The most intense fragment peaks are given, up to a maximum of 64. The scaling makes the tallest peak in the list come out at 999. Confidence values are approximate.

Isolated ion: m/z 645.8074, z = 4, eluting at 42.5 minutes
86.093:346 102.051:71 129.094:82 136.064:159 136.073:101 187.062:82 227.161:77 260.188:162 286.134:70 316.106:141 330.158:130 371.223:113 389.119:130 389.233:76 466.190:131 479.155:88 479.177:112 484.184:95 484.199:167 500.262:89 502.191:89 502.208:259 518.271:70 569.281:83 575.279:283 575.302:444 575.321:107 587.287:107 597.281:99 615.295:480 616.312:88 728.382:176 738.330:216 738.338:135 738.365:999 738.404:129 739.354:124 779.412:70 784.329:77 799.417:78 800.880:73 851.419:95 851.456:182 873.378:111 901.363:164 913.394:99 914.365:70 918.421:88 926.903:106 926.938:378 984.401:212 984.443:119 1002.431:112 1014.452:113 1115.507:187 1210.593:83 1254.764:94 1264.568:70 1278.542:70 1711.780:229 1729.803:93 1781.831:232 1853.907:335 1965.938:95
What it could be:
* LGDTDLIAEVEH(cam)DYTIYGEELK | 0.25
* another sequence or form | 0.75
Observed mass: 2579.200 Da
Explained peaks: 389.233 [y3+]; 575.302 [y5+]; 738.365 [y6+]; 851.456 [y7+]; 1781.831 [y14+]; 926.938 [y15++]; 1965.938 [y16+]; 502.208 [b5+]; 615.295 [b6+]; 728.382 [b7+]; 799.417 [b8+]; 1729.803 [b15+]; 371.223 [y3-H2O+]; 500.262 [y4-H2O+]; 918.421 [y15-NH3++]; 484.199 [b5-H2O+]; 597.281 [b6-H2O+]; 1711.780 [b15-H2O+]; 479.177 [internal YGEE]; 136.073 [imm. Y]

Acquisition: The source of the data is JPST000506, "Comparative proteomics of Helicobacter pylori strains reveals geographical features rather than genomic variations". Sample conditions: organism: Helicobacter pylori. Proteins were cut into peptides with trypsin.